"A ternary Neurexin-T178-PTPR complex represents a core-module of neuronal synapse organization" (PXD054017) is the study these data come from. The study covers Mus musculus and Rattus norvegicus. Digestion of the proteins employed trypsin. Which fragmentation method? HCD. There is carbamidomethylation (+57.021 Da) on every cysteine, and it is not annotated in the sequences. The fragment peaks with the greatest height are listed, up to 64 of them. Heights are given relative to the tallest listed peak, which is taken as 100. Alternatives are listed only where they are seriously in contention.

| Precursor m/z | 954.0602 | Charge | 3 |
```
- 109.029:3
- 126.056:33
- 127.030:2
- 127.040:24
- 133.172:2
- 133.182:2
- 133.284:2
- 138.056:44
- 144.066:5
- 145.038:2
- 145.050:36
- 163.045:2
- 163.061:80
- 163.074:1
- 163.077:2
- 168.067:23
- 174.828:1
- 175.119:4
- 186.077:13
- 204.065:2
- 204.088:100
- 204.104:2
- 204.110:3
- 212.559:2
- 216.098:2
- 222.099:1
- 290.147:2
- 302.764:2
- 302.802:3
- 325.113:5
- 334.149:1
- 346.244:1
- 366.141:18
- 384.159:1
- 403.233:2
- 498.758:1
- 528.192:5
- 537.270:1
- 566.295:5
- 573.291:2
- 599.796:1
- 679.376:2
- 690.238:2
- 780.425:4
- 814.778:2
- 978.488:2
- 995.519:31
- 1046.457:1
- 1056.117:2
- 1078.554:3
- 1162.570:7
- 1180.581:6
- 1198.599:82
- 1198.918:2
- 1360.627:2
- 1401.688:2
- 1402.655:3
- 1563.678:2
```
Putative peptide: N(HexNAc2Hex9)TTLYIDR (fairly confident)
PTMs: an N-glycan of composition HexNAc2Hex9 on N1
Calculated monoisotopic mass: 2859.1425 Da
Precursor error: +5.7 ppm
Intensity explained: 57%
Bond coverage: 6 of 7
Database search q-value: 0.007
Precursor neutral mass: 2859.159 Da
Ions assigned: HexNAc fragment (138.056); HexNAc fragment (144.066); HexNAc-2H2O (168.067); y1 (175.119); HexNAc-H2O (186.077); HexNAc (204.088); b2 (216.098); y2 (290.147); HexHexNAc (366.141); y3 (403.233); Hex2HexNAc (528.192); y4 (566.295); y5 (679.376); y6 (780.425); Y0 (995.519); Y1 (1198.599); Y2 (1401.688)